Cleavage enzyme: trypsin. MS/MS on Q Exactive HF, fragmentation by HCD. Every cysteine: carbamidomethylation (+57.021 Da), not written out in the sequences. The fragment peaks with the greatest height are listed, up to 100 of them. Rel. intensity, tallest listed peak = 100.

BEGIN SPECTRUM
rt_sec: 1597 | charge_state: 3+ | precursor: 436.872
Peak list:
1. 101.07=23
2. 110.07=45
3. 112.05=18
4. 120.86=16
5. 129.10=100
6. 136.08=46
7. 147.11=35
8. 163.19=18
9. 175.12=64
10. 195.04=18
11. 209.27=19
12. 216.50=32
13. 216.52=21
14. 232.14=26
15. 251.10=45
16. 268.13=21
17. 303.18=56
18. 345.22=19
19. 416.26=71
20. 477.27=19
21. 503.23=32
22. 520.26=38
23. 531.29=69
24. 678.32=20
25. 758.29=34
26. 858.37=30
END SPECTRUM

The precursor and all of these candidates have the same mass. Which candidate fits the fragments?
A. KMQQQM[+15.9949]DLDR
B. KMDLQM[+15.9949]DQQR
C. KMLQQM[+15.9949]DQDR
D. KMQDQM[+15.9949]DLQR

KMQDQM[+15.9949]DLQR (D). b and y ions with a match: 1 for A, 2 for B, 1 for C and 6 for D.

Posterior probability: 0.98
Labelled peaks: y1+ 175.12 | y2+ 303.18 | y3+ 416.26 | y4+ 531.29 | y5+ 678.32 | b4+ 503.23 | imm(Q) 101.07